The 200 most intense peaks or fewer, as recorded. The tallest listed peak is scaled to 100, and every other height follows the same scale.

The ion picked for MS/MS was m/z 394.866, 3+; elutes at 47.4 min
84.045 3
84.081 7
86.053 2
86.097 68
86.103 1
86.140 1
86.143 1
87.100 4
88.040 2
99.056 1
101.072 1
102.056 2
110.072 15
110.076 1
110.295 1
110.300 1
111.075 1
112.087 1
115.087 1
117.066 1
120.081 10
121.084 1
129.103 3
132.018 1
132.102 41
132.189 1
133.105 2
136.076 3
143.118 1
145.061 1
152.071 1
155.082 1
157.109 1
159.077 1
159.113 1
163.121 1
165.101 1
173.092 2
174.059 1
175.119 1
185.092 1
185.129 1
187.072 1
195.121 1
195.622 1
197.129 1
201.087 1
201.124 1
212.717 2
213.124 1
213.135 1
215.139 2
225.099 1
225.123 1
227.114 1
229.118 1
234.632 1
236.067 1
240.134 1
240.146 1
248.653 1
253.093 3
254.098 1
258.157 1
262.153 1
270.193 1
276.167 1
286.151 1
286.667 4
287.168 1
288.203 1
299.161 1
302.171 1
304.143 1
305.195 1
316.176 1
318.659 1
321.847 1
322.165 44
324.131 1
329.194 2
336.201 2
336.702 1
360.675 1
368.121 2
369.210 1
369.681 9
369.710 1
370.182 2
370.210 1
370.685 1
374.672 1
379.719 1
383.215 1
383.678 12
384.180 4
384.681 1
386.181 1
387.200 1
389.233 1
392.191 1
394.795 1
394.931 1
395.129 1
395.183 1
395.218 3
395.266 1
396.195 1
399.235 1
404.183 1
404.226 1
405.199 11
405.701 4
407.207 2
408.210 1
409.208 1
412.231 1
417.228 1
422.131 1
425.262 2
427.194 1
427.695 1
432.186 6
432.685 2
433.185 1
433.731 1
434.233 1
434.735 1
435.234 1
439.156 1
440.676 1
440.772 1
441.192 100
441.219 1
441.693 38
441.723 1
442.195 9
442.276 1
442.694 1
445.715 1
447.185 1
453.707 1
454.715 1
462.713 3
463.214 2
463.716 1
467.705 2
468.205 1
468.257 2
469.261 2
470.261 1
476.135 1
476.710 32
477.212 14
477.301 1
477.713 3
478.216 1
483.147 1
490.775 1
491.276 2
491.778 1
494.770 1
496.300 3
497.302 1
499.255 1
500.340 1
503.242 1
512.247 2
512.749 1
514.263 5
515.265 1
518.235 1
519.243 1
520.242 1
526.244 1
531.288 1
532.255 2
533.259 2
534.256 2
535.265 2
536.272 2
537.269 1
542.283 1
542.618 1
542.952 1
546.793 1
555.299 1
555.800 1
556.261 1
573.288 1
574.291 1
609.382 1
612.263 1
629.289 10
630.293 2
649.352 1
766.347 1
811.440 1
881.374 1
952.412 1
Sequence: REIDDHDAVL
Confidence in the match: high
Next best: nothing close
Matched intensity: 63%
Backbone bonds with an ion: 8 of 9
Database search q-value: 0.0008
Protein: Beta-galactoside alpha-2,6-sialyltransferase 1 (ST6GAL1, P15907)
Species: Homo sapiens
Order taken from the database: R1-E2
Peak labels:
ion	m/z
b7++	441.192
imm. L/I	86.097
y1	132.102
b7++ M+1	441.693
b8++	476.710
imm. H	110.072
b8++ M+1	477.212
b6++	383.678
b5	629.289
b7++ M+2	442.195
b7-H2O++	432.186
b4	514.263
b6++ M+1	384.180
b8++ M+2	477.713
imm. E-H2O	84.045
int. DH	253.093
b7-H2O++ M+1	432.685
b5 M+1	630.293
int. DDH	368.121
imm. E	102.056
imm. D	88.040
y1 M+1	133.105
b8-H2O++	467.705
imm. R-NH3	112.087
int. DHDA	439.156
b6-H2O++	374.672
int. DH-CO	225.099
int. DA	187.072
b8-H2O++ M+1	468.205
b6	766.347
int. DA-CO	159.077
b4 M+1	515.265
b7	881.374
int. HDA	324.131
b6++ M+2	384.681
int. ID-CO	201.124
b2	286.151
b7-H2O++ M+2	433.185
b7++ M+3	442.694
b8	952.412
b9++	526.244
int. DDHD	483.147
int. ID	229.118
b3	399.235
a2	258.157
b5-NH3	612.263
b8++ M+3	478.216
int. DH M+1	254.098

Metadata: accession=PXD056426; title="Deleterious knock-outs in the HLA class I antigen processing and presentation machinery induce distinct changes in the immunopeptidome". Sampled organism(s): Homo sapiens. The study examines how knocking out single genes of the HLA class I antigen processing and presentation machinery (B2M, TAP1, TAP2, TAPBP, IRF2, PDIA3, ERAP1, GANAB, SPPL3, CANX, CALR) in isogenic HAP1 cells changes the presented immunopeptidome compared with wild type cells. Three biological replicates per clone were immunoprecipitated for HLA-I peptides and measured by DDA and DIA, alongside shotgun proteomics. Sample details: strain: HAP1; material: cultured cells; extract: HLA class I immunopeptides (W6/32 immunoprecipitation). Protease treatment was omitted before the peptides were measured. Spectra were acquired by HCD fragmentation; the instrument was Q Exactive HF.